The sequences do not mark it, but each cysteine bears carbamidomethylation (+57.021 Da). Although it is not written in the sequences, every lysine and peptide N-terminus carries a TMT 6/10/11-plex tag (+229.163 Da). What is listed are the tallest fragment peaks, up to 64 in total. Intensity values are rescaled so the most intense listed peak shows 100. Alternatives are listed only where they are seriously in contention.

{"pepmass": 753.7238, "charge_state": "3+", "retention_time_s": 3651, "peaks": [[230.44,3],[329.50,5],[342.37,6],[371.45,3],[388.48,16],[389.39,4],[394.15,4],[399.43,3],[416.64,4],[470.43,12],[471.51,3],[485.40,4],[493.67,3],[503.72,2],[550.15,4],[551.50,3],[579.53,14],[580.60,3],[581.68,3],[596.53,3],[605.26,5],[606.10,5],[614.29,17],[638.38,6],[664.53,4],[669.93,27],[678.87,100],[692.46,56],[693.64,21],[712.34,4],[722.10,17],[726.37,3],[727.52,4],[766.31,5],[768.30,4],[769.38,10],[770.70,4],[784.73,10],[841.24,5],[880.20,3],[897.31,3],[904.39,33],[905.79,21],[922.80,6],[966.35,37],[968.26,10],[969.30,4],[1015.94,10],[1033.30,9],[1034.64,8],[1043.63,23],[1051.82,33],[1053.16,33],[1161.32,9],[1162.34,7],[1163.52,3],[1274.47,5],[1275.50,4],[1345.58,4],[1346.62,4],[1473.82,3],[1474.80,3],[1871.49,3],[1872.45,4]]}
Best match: VSYIPDEQIAQGPEN(+0.98)GRR
Certainty: 90%
Other contenders: none in contention
Calculated mass: 2258.1494 Da; Explained intensity: 41%; Source protein: Insulin-like growth factor 2 mRNA-binding protein 1 (IGF2BP1, Q9NZI8); Position in protein: 151-168; Measured neutral mass: 2258.150 Da; Residues the ladder does not order: S2-Y3, P5-D6, G12-R18
Fragment ions: 388.48 (y_3 or a_2), 579.53 (b_3), 580.60 (b_3+i), 614.29 (y_5-H2O or y_11²⁺), 692.46 (b_4), 693.64 (b_4+i), 712.34 (y_6-NH3), 768.30 (y_7-H2O), 769.38 (y_7-NH3), 784.73 (y_14²⁺), 841.24 (y_15²⁺), 897.31 (y_8-NH3), 904.39 (b_6), 966.35 (y_17²⁺), 1033.30 (b_7), 1161.32 (b_8), 1162.34 (b_8+i), 1274.47 (b_9), 1275.50 (b_9+i), 1345.58 (b_10), 1346.62 (b_10+i), 1473.82 (b_11), 1474.80 (b_11+i)

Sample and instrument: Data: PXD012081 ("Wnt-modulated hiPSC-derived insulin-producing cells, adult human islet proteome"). Sample organism: Homo sapiens. The study tests whether modulating Wnt signalling (WNT3A, WNT4, WNT5A, WNT5B, WNT5A plus WNT5B, or the tankyrase inhibitor G007-LK) helps hiPSC-derived stage 7 insulin-producing cells mature toward adult human islets. Cells from three hiPSC lines at stages S6, S7 day 7, S7 day 14 and Wnt-modulated S7 cells, together with pooled adult human islets, were compared by TMT 11-plex global proteomics. Each LC-MS run is one basic-pH fraction of a multiplexed pool, so each run holds all conditions. Recorded for this sample: run type: fraction series; material: hiPSC-derived pancreatic endocrine cells and adult pancreatic islets (mixed in TMT pool); extract: basic pH reversed-phase peptide fraction. The digest was prepared with trypsin. Tandem mass spectra were obtained on Orbitrap Fusion by means of CID fragmentation. Fragments were measured at unit resolution, so match them within 0.5 m/z.